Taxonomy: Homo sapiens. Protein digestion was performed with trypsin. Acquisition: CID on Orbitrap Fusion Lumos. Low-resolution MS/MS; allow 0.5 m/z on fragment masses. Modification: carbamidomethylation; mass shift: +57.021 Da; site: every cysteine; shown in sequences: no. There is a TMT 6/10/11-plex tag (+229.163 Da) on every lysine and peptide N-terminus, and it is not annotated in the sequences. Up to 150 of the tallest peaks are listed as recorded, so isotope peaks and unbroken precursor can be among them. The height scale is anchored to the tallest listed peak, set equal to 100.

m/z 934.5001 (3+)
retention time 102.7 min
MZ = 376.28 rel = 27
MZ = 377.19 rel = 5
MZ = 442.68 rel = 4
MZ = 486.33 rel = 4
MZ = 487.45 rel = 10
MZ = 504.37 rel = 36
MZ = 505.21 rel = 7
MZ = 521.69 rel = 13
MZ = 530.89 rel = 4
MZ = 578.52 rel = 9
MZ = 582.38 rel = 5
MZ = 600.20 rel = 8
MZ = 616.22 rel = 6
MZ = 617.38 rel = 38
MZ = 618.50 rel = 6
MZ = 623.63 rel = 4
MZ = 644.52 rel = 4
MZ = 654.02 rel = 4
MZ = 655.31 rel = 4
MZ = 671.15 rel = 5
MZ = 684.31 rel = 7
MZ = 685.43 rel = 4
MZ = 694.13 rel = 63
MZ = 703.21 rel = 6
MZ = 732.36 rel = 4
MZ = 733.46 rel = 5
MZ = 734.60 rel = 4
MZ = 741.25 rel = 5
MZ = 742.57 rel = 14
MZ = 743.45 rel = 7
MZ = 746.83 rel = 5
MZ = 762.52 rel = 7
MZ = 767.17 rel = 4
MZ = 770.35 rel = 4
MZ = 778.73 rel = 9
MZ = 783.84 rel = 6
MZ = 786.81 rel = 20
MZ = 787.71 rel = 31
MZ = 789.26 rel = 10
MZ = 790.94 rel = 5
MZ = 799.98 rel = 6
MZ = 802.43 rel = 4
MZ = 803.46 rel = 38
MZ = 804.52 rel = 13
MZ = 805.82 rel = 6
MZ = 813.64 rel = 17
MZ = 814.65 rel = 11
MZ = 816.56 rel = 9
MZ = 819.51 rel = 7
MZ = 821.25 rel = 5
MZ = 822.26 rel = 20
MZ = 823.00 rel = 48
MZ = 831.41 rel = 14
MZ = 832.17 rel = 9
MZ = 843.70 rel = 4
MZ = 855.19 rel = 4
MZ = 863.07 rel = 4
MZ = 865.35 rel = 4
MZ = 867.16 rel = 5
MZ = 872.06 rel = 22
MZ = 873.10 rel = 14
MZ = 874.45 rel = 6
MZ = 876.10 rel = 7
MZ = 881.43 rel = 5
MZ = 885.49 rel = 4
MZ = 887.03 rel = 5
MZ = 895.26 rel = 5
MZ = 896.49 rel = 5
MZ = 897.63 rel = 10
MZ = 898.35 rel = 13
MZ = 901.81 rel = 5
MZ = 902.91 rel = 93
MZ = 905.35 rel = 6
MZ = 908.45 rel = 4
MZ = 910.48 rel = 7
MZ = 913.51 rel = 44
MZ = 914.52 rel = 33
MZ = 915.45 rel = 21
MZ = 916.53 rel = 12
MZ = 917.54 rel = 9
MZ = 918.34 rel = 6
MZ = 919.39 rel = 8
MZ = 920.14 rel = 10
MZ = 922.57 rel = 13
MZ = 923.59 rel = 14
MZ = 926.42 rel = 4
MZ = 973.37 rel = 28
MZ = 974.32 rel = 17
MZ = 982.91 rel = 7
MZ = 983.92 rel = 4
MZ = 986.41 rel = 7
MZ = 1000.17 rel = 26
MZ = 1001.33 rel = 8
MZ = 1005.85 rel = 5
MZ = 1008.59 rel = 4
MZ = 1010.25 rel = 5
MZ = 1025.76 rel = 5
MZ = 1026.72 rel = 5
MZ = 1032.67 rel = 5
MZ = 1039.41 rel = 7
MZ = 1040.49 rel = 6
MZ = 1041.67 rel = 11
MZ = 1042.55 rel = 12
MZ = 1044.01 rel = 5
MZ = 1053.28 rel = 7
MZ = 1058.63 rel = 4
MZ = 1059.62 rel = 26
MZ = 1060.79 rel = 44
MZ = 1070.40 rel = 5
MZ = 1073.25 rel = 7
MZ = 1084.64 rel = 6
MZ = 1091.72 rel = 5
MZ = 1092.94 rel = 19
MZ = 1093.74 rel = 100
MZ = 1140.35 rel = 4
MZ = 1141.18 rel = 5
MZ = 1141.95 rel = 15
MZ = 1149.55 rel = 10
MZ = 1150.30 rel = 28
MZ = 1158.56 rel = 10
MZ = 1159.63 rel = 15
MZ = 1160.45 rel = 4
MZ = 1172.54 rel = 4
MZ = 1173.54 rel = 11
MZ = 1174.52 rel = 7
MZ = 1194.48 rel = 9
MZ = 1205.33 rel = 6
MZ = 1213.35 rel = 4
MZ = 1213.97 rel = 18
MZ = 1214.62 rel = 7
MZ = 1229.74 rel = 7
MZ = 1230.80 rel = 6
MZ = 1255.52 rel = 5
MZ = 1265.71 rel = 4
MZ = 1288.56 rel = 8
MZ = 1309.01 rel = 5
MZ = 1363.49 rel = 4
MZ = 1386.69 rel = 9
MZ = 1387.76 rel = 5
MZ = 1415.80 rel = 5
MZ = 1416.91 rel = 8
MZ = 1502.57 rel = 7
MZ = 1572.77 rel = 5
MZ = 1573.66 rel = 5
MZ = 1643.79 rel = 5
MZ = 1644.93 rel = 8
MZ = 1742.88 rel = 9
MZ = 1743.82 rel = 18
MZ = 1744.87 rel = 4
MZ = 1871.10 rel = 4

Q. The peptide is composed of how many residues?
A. Peptide length = 22 residues.

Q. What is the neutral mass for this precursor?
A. 2800.478 Da. Working: subtract the proton mass 1.00728 from the m/z, then multiply by 3.

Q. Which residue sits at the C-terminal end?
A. Lysine (K).

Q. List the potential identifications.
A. QEESGAAASLNVDAAVQQWLQK
Confidence: 0.99
Runners-up: -

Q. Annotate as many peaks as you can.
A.
m/z 376.28: y1
m/z 377.19: y1 13C
m/z 486.33: y2-H2O
m/z 504.37: y2
m/z 505.21: y2 13C
m/z 616.22: b3
m/z 617.38: y3
m/z 618.50: y3 13C
m/z 694.13: b12^2
m/z 742.57: b13-H2O^2
m/z 786.81: b14^2
m/z 803.46: y4
m/z 804.52: y4 13C
m/z 813.64: b15-H2O^2
m/z 831.41: b6
m/z 913.51: y5-H2O
m/z 914.52: y5-H2O 13C
m/z 973.37: b8
m/z 974.32: b8 13C
m/z 1000.17: b18^2
m/z 1042.55: b9-H2O or y6-NH3
m/z 1059.62: y6
m/z 1093.74: y19^2
m/z 1149.55: b20^2
m/z 1158.56: y7 or y20^2
m/z 1173.54: b10
m/z 1174.52: b10 13C
m/z 1229.74: y8
m/z 1230.80: y8 13C
m/z 1386.69: b12
m/z 1387.76: b12 13C
m/z 1415.80: y10
m/z 1572.77: b14
m/z 1573.66: b14 13C
m/z 1643.79: b15
m/z 1742.88: b16

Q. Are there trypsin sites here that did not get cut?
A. There are none.

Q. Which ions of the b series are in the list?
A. b3, b6, b8, b10, b12, b14, b15, b16, b18 and b20.

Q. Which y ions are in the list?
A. y1, y2, y3, y4, y6, y8, y10 and y19.

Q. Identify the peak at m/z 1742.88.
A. The ion b16 accounts for m/z 1742.88: the first 16 residues (QEESGAAASLNVDAAV), charge 1+.